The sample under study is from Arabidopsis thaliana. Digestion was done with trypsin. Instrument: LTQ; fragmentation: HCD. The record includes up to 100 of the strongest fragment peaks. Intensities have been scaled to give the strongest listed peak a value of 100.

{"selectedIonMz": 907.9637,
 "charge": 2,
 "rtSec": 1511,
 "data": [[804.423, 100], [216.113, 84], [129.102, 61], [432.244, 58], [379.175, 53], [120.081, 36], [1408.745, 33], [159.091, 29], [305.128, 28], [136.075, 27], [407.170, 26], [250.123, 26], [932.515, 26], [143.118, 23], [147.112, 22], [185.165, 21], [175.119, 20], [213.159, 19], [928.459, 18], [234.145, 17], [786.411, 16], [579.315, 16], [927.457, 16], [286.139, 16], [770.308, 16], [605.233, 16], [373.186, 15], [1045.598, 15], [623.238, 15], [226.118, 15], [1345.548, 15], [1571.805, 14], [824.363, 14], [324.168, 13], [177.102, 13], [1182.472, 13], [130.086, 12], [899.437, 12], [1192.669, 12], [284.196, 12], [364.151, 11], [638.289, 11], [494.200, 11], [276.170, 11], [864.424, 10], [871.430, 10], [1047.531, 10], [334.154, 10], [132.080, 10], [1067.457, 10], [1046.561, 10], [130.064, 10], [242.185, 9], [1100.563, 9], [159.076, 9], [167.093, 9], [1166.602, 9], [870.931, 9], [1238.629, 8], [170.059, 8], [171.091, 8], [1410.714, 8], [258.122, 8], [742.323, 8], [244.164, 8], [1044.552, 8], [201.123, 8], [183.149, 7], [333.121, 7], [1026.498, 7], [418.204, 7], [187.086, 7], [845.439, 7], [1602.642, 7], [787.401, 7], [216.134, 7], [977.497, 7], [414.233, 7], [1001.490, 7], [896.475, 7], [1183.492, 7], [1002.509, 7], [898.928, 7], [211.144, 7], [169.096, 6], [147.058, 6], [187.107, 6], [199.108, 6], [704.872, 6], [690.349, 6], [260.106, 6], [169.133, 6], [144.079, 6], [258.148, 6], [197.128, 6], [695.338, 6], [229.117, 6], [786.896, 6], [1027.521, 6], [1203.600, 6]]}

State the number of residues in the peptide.
14 residues long.

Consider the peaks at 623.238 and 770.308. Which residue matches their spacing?
The residue matching the gap of 147.070 is phenylalanine (F), residue mass 147.068.

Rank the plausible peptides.
(+57.02)-WYSEFLKPQFPTSK
Match probability: 0.90

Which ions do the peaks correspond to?
imm(F) at 120.08; y1-H2O at 129.10; y1-NH3 at 130.09; imm(Y) at 136.08; y1 at 147.11; imm(W) at 159.09; int PT at 199.11; a1 at 216.11; y2-H2O at 216.13; int PQ at 226.12; y2 at 234.15; int LK at 242.19; int PTS at 286.14; int SEF at 364.15; int PQF at 373.19; a2 at 379.18; b2 at 407.17; y4-H2O at 414.23; y4 at 432.24; b3 at 494.20; y5 at 579.32; b4-H2O at 605.23; b4 at 623.24; y6-NH3 at 690.35; y12^2+ at 704.87; b5 at 770.31; y13^2+ at 786.41; y7-NH3 at 787.40; y7 at 804.42; precursor-NH3^2+ at 899.44; y8 at 932.52; y9 at 1045.60; y10 at 1192.67; y12 at 1408.75; y13 at 1571.81